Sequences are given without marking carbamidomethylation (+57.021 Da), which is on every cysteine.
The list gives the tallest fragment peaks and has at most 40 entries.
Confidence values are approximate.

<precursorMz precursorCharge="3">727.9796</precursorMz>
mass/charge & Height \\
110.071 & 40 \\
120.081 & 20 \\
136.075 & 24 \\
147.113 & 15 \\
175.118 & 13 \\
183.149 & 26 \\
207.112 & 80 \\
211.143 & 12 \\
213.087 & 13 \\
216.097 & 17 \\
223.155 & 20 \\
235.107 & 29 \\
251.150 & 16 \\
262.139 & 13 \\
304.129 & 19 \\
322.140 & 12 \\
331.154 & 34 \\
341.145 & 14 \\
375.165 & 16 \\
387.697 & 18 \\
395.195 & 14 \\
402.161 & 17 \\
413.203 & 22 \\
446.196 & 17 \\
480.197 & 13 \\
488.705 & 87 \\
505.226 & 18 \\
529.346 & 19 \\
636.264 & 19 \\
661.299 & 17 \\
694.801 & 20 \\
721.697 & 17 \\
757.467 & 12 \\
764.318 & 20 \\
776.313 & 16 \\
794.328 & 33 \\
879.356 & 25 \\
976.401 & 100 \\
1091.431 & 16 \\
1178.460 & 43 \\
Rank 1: SFSASQADPLSDPDQMNEDK (99%)
Formula: C89H136N24O38S; Mass error: +0.1 ppm; Explained intensity: 75%; Cleavages seen: 12 of 19; From protein: Pro-glucagon (GCG, P01275); Observed mass: 2180.917 Da; Stretches of unproven order: S1-F2, A4-D8, P9-L10, N17-E18
Identified fragments: 976.401: y(8); 488.705: y(8)²⁺; 207.112: a(2); 1178.460: y(10); 794.328: b(8); 235.107: b(2); 183.149: int(PL-CO); 879.356: y(7); 413.203: int(DPLS); 764.318: y(6); 120.081: immonium F; 694.801: y(12)²⁺; 304.129: b(3)-H2O; 636.264: y(5); 505.226: y(4); 661.299: b(7)-H2O; 402.161: int(SQAD); 216.097: int(SQ); 1091.431: y(9); 776.313: b(8)-H2O; 375.165: b(4)-H2O; 147.113: y(1); 341.145: int(PDQ); 480.197: y(8)-NH3²⁺; 213.087: int(DP); 262.139: y(2); 211.143: int(PL); 322.140: b(3)

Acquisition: In terms of species, the sample is from Homo sapiens. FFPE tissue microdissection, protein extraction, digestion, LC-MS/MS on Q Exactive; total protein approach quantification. Sample conditions: material: colorectal tissue, microdissected cells (FFPE); clinical group: normal mucosa. Proteolytic enzyme: trypsin. Fragmentation was done with HCD.